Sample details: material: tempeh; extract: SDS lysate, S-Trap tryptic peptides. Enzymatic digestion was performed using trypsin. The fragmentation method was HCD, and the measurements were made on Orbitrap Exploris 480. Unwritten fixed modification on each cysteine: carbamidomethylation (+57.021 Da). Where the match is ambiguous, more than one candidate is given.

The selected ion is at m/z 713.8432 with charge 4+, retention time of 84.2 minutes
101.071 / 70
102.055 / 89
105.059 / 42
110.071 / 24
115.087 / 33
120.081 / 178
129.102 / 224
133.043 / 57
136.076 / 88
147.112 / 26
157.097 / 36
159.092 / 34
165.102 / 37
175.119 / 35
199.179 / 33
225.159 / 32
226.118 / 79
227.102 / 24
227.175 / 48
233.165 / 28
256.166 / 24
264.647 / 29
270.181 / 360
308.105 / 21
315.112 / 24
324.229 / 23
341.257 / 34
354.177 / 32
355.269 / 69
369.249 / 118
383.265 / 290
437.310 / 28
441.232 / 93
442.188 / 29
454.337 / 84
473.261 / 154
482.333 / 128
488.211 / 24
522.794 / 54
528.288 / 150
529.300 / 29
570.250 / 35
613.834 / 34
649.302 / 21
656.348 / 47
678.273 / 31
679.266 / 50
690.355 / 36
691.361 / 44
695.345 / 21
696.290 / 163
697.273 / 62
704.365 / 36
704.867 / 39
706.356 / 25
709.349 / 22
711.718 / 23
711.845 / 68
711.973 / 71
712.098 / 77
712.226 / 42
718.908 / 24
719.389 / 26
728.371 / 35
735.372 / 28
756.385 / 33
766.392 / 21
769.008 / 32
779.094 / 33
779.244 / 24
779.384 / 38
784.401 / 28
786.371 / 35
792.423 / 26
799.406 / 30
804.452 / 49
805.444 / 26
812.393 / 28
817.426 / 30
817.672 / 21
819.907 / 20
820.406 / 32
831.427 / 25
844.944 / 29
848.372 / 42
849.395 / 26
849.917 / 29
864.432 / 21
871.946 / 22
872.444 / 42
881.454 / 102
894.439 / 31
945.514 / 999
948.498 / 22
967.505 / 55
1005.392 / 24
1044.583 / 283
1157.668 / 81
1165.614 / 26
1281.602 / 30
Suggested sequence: GKGIFGMIYPGCPSTFEEPQQPQQR - highly likely, 90%
Elemental formula: C126H190N34O38S2
Theoretical neutral mass: 2851.3422 Da
Mass error: +0.5 ppm
Bonds covered: 9 of 24
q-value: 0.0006
Measured neutral mass: 2851.344 Da
Stretches of unproven order: G1-M7, P10-C12, P13-E18, P22-Q24
Marked peaks: {"175.12": "y1+", "528.29": "y4+", "264.65": "y4++", "656.35": "y5+", "784.40": "y6+", "881.45": "y7+", "441.23": "y7++", "786.37": "y13++", "691.36": "b7+", "804.45": "b8+", "967.51": "b9+", "1281.60": "b12+", "864.43": "y7-NH3+", "226.12": "b3-NH3+", "709.35": "prec-H2O++++", "101.07": "immonium Q", "102.06": "immonium E", "120.08": "immonium F", "133.04": "immonium C(cam)", "136.08": "immonium Y"}